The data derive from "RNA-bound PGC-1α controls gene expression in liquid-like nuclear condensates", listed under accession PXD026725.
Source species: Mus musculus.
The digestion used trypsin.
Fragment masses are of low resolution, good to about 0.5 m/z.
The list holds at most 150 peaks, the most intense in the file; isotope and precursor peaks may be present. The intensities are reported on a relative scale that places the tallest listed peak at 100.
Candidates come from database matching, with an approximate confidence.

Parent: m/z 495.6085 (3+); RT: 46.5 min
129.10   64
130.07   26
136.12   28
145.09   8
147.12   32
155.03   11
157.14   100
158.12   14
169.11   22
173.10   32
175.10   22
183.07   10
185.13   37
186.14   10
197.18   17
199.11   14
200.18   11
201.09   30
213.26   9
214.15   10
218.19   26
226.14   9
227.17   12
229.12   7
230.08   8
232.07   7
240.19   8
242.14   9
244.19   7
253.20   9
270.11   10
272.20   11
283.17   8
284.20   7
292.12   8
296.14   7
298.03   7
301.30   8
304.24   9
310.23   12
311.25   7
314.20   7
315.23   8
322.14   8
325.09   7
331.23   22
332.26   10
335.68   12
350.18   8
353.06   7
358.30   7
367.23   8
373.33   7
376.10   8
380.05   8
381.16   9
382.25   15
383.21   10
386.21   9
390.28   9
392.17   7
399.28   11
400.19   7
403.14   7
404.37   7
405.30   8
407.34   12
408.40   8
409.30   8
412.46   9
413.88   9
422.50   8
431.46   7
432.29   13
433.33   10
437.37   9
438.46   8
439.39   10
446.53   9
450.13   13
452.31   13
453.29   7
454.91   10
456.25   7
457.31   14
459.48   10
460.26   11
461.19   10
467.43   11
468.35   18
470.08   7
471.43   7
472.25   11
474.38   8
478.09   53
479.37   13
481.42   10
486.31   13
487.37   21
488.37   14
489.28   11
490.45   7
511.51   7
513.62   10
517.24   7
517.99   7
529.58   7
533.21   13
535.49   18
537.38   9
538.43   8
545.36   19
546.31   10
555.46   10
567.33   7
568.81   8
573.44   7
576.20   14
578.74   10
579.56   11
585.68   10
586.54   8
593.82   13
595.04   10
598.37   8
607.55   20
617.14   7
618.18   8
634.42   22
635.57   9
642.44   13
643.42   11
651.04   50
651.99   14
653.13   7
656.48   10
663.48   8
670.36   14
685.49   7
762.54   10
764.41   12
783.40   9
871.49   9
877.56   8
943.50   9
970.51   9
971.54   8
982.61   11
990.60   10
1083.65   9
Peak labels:
| m/z | ion |
|---|---|
| 147.12 | y1 |
| 218.19 | y2 |
| 331.23 | y3 |
| 487.37 | y5 |
| 634.42 | y6 |
| 762.54 | y7 |
| 982.61 | y9 |
| 535.49 | y10^2 |
| 607.55 | y12^2 |
| 651.04 | y13^2 |
| 185.13 | b2 |
| 272.20 | b3 |
| 129.10 | y1-H2O |
| 314.20 | y3-NH3 |
| 157.14 | a2 |
| 136.12 | imm. Y |
| 635.57 | y6 iso1 |
Candidate: ALSGSSGYKFGVLAK
Match probability: 99%
Formula: C68H109N17O20
Theoretical neutral mass: 1483.8035 Da
Matched intensity: 26%
Bonds covered: 10 of 14
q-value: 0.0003
Protein: General transcription factor IIE subunit 2 (Gtf2e2, Q9D902)
Location: 67-81
Protein's organism: Mus musculus
Order not fixed by the main ion series: A1-L2, G4-S5, G7-Y8, G11-V12